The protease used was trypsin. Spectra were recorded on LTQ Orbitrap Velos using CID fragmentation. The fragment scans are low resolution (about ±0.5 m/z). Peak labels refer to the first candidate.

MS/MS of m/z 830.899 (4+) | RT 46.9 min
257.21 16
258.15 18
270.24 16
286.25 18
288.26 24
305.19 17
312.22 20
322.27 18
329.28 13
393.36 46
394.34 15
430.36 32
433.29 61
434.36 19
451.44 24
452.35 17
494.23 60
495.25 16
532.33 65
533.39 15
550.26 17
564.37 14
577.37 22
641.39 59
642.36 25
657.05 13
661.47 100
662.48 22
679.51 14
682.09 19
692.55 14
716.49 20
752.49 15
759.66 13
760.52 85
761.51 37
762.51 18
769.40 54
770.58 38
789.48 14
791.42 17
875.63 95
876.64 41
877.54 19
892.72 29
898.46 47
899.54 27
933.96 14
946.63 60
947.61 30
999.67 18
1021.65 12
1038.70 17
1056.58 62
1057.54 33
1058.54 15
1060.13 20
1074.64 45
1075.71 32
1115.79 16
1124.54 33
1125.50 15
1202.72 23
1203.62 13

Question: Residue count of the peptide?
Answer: It has 26 residues.

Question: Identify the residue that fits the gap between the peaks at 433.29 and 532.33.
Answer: With a residue mass of 99.07, valine (V) matches the gap of 99.04.

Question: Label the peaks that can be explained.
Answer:
y2-NH3 305.19
y2 322.27
y3 393.36
y3 isotope 394.34
b1 433.29
b1 isotope 434.36
y4 494.23
y4 isotope 495.25
b2 532.33
b2 isotope 533.39
y10++ 564.37
y5 641.39
y5 isotope 642.36
b3 661.47
b3 isotope 662.48
b4 760.52
b4 isotope 761.51
y6 769.40
b5 875.63
b5 isotope 876.64
y7 898.46
y7 isotope 899.54
b6 946.63
b6 isotope 947.61
y8 999.67
y9 1056.58
y9 isotope 1057.54
y18++ 1060.13
b7 1074.64
b7 isotope 1075.71
b8 1202.72
b8 isotope 1203.62

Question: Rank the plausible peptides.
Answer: (+304.21)-QVEVDAQQC(+57.02)M(+15.99)LEILDTAGTEQFTAM(+15.99)R (confidence 0.99)

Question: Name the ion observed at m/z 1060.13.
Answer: The peak at m/z 1060.13 belongs to y18++, i.e. the last 18 residues (CMLEILDTAGTEQFTAMR), charge 2+.

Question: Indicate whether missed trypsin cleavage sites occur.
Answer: Missed sites: 0.

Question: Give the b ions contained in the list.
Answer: b1, b2, b3, b4, b5, b6, b7 and b8.